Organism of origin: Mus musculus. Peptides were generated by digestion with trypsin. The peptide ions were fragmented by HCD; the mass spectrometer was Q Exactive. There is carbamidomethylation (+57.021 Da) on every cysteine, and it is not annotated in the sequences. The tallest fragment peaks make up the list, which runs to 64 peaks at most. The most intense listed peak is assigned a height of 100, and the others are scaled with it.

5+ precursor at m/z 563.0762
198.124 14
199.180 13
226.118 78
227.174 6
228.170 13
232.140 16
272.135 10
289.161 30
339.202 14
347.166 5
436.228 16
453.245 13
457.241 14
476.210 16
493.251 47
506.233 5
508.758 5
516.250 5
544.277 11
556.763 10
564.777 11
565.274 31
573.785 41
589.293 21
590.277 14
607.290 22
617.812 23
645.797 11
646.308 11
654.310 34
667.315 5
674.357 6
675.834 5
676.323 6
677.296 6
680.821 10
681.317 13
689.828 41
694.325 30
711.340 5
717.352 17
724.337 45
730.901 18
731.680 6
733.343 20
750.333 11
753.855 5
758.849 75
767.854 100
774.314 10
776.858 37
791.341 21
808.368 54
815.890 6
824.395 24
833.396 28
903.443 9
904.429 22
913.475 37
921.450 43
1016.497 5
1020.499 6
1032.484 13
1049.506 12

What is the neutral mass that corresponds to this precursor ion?
2810.345 Da, obtained as 5 × (m/z − 1.00728).

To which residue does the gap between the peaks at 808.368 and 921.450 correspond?
The two peaks differ by 113.082; this matches leucine or isoleucine (L/I), residue mass 113.084.

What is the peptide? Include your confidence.
NEK(gg)HLFHGTEASSLPQLNSNGFNR
Assignment confidence: confident
Next best: -

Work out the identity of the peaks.
198.124  int(PQ-CO)
226.118  int(PQ)
272.135  y2-NH3
289.161  y2
339.202  int(LPQ)
436.228  y3
453.245  int(PQLN)
493.251  y4
516.250  y9-H2O++
564.777  y10-H2O++
565.274  y10-NH3++
573.785  y10++
607.290  y5
645.797  b10-NH3++
654.310  b10++
677.296  y6-NH3
680.821  b11-H2O++
681.317  b11-NH3++
689.828  b11++
694.325  y6
717.352  y13++
724.337  b12-H2O++
733.343  b12++
767.854  b13-H2O++
776.858  b13++
791.341  y7-NH3
808.368  y7
824.395  b14-H2O++
833.396  b14++
903.443  y8-H2O
904.429  y8-NH3
921.450  y8
1020.499  b7
1032.484  y9-NH3
1049.506  y9

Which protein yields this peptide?
Protein mono-ADP-ribosyltransferase PARP14 (Parp14, Q2EMV9), residues 1692 to 1715.

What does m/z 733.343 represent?
For m/z 733.343, the assignment is b12++: the first 12 residues (NEKHLFHGTEAS), charge 2+.

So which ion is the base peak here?
The ion b13-H2O++ gives the peak at m/z 767.854; it corresponds to the first 13 residues (NEKHLFHGTEASS), charge 2+ after loss of water.